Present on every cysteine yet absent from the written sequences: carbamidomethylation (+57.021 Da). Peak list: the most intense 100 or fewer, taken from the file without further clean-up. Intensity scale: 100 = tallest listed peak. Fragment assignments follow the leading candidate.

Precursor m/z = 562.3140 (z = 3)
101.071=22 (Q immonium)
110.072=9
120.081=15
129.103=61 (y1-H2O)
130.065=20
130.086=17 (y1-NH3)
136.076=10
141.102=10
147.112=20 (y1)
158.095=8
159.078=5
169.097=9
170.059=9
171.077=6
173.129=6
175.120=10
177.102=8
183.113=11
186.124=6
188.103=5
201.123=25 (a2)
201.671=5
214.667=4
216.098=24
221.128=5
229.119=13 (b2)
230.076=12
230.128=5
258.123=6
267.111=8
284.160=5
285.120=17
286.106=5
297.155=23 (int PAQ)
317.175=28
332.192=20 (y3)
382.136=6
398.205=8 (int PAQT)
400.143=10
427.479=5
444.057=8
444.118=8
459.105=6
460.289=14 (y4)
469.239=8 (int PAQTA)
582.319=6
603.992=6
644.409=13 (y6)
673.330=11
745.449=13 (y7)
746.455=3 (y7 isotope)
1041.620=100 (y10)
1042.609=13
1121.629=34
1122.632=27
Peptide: IDNTSLPAQTAIKGQK - 90%
Formula: C72H125N21O25; Monoisotopic mass: 1683.9155 Da; Share of listed intensity explained: 47%; Bond coverage: 7 of 15; Precursor neutral mass: 1683.920 Da; Order taken from the database: I1-D2, N3-L6, P7-Q9, A11-I12, G14-Q15

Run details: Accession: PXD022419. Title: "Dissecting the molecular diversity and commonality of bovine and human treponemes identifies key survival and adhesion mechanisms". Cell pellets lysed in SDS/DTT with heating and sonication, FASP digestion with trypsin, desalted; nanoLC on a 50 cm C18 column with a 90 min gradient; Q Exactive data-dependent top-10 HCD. Sample conditions: material: cell pellet. The proteins had been digested by trypsin. Run on Q Exactive.